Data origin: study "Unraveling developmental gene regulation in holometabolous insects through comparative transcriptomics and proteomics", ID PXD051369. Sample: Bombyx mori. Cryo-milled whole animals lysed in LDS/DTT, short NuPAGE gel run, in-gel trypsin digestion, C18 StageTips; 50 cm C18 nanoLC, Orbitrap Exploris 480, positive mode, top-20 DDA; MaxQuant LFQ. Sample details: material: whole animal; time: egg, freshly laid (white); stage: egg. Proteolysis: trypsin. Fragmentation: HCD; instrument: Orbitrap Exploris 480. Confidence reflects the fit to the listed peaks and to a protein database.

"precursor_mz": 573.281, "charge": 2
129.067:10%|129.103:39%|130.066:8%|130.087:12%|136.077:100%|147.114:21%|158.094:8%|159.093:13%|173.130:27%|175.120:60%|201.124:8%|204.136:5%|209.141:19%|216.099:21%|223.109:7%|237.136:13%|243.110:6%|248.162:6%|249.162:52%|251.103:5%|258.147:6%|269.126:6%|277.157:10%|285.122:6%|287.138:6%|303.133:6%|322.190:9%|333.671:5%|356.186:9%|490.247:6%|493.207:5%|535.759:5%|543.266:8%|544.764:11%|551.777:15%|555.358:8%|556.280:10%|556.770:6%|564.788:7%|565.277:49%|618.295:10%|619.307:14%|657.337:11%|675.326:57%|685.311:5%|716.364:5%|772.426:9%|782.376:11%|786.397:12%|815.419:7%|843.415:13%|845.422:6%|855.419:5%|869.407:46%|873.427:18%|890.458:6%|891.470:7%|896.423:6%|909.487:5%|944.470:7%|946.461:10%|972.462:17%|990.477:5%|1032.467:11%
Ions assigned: 147.114 is y1 +K, 248.162 is y2 +T, 619.307 is y5 +NQE, 782.376 is y6 +Y, 869.407 is y7 +S, 1032.467 is y8 +Y, 277.157 is b2 +LY, 129.103 is y1-18, 130.087 is y1-17, 249.162 is a2, 493.207 is int(SYNQ), 136.077 is Y immonium
ID: LYSYNQETK
Confidence: 0.99
Modifications: none; Chemical formula: C51H76N12O18; Monoisotopic mass: 1144.5401 Da; Matched intensity: 35%; Order not fixed by the main ion series: N5-E7